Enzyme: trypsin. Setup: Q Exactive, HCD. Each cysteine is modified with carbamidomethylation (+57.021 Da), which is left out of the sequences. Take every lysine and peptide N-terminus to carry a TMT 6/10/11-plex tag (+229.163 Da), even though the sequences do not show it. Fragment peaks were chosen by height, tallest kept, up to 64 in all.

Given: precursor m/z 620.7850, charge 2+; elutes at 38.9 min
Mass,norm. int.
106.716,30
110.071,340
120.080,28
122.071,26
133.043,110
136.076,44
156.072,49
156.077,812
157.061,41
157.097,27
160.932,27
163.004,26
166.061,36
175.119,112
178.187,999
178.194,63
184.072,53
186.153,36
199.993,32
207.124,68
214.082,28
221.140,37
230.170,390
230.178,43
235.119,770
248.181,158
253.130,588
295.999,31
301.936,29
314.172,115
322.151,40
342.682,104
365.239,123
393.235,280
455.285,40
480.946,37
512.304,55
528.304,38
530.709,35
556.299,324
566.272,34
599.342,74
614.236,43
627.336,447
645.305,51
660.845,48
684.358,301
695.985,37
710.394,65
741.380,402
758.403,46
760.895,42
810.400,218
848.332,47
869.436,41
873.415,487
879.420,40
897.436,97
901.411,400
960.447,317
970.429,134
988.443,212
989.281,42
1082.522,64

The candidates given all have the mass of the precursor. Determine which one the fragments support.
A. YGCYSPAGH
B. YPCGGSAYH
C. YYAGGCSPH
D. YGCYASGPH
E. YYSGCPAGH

Which one? C, YYAGGCSPH. Matching b and y ions: 3 for A, 3 for B, 11 for C, 5 for D and 4 for E.

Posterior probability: 0.99
What each peak is: {"156.077": "y1", "253.130": "y2", "614.236": "y6", "848.332": "y8", "393.235": "b1", "556.299": "b2", "627.336": "b3", "684.358": "b4", "741.380": "b5", "901.411": "b6", "988.443": "b7", "235.119": "y2-H2O", "322.151": "y3-H2O", "970.429": "b7-H2O", "365.239": "a1", "528.304": "a2", "599.342": "a3", "873.415": "a6", "960.447": "a7", "110.071": "imm(H)", "133.043": "imm(C(cam))", "136.076": "imm(Y)", "230.170": "intact tag"}